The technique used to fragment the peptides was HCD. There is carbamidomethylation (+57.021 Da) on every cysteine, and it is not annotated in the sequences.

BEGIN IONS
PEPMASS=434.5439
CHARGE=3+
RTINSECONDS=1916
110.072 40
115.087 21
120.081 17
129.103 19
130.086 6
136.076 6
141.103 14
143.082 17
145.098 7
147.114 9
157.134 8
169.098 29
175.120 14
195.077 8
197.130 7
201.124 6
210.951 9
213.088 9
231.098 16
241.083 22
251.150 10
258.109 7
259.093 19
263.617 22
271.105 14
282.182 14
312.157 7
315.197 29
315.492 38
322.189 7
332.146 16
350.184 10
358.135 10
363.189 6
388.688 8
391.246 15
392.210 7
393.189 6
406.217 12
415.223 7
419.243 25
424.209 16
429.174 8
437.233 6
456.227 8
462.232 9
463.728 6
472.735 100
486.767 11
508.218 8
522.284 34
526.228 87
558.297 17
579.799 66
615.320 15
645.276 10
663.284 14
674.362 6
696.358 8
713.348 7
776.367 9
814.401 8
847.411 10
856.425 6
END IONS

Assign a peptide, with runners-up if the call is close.
EEVPALHPASHD [secure]

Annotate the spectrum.
271.105 -> y2; 358.135 -> y3; 429.174 -> y4; 526.228 -> y5; 263.617 -> y5^2+; 663.284 -> y6; 332.146 -> y6^2+; 776.367 -> y7; 388.688 -> y7^2+; 847.411 -> y8; 424.209 -> y8^2+; 472.735 -> y9^2+; 315.492 -> y9^3+; 259.093 -> b2; 437.233 -> b8^2+; 508.218 -> y5-H2O; 645.276 -> y6-H2O; 463.728 -> y9-H2O^2+; 241.083 -> b2-H2O; 231.098 -> a2; 141.103 -> int(PA-CO); 169.098 -> int(PA); 197.130 -> int(VP); 251.150 -> int(LH); 282.182 -> int(PAL); 322.189 -> int(ALH); 393.189 -> int(HPAS); 419.243 -> int(PALH); 110.072 -> imm H